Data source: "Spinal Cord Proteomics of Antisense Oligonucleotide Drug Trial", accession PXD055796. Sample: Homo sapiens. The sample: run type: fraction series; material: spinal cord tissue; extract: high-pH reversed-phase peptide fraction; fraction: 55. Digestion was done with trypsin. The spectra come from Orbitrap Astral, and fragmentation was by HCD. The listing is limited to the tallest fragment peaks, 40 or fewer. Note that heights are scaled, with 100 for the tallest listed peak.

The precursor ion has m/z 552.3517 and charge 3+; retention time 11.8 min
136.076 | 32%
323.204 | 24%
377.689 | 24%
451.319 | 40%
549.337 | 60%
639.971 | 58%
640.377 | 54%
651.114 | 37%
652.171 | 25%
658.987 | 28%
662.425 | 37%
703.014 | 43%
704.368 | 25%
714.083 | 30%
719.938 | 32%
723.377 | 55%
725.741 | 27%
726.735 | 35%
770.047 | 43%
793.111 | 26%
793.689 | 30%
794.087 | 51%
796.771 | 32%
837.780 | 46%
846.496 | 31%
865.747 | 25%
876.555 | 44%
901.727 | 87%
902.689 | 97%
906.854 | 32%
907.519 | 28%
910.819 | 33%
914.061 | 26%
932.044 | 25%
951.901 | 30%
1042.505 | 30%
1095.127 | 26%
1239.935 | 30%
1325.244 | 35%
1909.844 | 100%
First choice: (tmtpro)-LMILTVTQK(tmtpro), probability 90%
Modified residues: a TMTpro tag on the N-terminus and a TMTpro tag on K9
Calculated mass: 1654.0348 Da
Share of listed intensity explained: 12%
Bond coverage: 4 of 8
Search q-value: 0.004
Taxon: Homo sapiens
Precursor neutral mass: 1654.033 Da
Stretches of unproven order: L1-M2, L4-T5, V6-Q8
Marked peaks:
y1: 451.319
b2: 549.337
b3: 662.425
b5: 876.555